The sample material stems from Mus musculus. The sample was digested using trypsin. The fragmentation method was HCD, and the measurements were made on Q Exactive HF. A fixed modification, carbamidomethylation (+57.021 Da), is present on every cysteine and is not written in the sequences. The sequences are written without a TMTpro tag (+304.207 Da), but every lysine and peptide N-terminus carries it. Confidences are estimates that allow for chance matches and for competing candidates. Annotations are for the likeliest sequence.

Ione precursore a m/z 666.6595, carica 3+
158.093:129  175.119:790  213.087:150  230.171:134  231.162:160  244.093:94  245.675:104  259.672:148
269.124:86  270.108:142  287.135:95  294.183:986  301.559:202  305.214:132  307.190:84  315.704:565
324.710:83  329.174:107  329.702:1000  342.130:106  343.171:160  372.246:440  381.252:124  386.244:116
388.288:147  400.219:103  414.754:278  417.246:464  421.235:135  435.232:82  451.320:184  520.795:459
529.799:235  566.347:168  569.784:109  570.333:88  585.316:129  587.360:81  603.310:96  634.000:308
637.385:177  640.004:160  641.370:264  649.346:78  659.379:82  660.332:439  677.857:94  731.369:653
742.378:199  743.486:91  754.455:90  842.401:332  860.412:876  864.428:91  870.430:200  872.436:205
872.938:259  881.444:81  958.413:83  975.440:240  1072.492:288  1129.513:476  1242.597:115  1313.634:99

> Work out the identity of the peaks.
158.093 → y1-NH3
175.119 → y1
213.087 → PD internal
231.162 → b1++
244.093 → GGE internal
259.672 → b2++
270.108 → GPD internal
287.135 → y2-NH3
294.183 → b3-H3PO4++
305.214 → whole tag
329.702 → b4-H3PO4++
342.130 → PDE internal
343.171 → b3++
386.244 → b5-H3PO4++
400.219 → y3-NH3
414.754 → b6-H3PO4++
417.246 → y3
435.232 → b5++
520.795 → b8-H3PO4++
569.784 → b8++
585.316 → b9-H3PO4++
587.360 → b3-H3PO4
603.310 → y5
634.000 → p-H3PO4+++
649.346 → b11-H3PO4++
660.332 → y6
677.857 → b12-H3PO4++
731.369 → y7
742.378 → b13-H3PO4++
842.401 → y8-H2O
860.412 → y8
958.413 → y9-NH3
975.440 → y9
1072.492 → y10
1129.513 → y11
1242.597 → y12
1313.634 → y13

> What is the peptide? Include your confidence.
- RGS[+79.9663]ALGPDEAGGELER, probability 99%

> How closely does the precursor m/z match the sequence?
Calculated m/z: 666.6586; error: +1.3 ppm.

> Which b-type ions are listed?
b1, b2, b3, b5 and b8.

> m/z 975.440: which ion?
m/z 975.440 represents y9, namely the last 9 residues (DEAGGELER), charge 1+.

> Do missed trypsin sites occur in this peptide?
1 (after R1).